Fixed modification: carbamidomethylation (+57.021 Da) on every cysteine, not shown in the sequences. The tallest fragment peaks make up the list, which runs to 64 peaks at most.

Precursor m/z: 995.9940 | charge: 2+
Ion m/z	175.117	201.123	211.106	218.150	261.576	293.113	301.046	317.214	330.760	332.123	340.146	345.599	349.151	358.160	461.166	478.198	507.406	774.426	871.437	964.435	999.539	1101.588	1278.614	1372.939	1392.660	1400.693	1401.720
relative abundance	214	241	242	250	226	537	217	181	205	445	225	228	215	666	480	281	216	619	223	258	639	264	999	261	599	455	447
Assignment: QGYEIGGWTPVANSDVVAK (fairly high)
Chemical formula: C89H135N23O29; Calculated monoisotopic mass: 1989.9796 Da; Precursor error: -3.1 ppm; Bond coverage: 6 of 18; Taxon: Nitrospira moscoviensis; Observed mass: 1989.973 Da
Assignments: 201.123 is y2-NH3; 218.150 is y2; 317.214 is y3; 332.123 is b3-NH3; 349.151 is b3; 461.166 is b4-NH3; 478.198 is b4; 999.539 is y10; 1400.693 is y14

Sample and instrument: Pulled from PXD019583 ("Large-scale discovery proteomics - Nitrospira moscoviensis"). Organism of origin: Nitrospira moscoviensis. The sample: run type: fraction series; strain: M-1; genome: NZ_CP011801.1; material: cells; medium: NOB mineral salts medium with nitrite; setting: membrane bioreactor, steady state; extract: soluble protein fraction, high pH reversed-phase fractionated; fraction: high pH fraction 4. The digest was prepared with trypsin. Instrument for these spectra: Q Exactive.